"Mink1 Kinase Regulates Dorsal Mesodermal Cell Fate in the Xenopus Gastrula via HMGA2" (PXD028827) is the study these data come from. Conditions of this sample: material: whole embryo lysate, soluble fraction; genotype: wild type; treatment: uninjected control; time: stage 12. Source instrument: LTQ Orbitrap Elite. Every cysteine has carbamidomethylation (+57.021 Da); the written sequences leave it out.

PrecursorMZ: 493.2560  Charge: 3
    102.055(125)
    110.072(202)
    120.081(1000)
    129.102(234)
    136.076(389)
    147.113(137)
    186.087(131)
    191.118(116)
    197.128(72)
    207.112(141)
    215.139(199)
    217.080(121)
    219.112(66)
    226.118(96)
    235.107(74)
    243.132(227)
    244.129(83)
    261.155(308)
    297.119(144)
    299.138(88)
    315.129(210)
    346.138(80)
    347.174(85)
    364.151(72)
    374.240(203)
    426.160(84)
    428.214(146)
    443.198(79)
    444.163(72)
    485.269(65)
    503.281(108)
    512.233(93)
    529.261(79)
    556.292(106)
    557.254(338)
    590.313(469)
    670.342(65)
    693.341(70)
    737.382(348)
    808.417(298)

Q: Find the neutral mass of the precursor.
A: Mass (neutral) 1476.746 Da, computed as (m/z − 1.00728) × 3.

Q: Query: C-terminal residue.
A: K, that is, lysine.

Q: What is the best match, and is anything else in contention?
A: LEGQEIAFSQ[Deamidated]LNK (confident, 99%)

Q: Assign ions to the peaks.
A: 147.113 y1+; 261.155 y2+; 374.240 y3+; 503.281 y4+; 590.313 y5+; 737.382 y6+; 808.417 y7+; 243.132 b2+; 428.214 b4+; 557.254 b5+; 670.342 b6+; 129.102 y1-H2O+; 244.129 y2-NH3+; 485.269 y4-H2O+; 215.139 a2+; 529.261 a5+; 186.087 internal-GQ; 191.118 internal-AF-CO; 207.112 internal-FS-CO; 217.080 internal-SQ[Deamidated]; 219.112 internal-AF; 235.107 internal-FS; 297.119 internal-EGQ-H2O; 315.129 internal-EGQ; 346.138 internal-FSQ[Deamidated]-H2O; 364.151 internal-FSQ[Deamidated]; 102.055 imm E; 120.081 imm F

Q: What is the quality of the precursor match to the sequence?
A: Since the calculated m/z is 493.2560, the error works out to +0.1 ppm.

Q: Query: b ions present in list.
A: b2, b4, b5 and b6.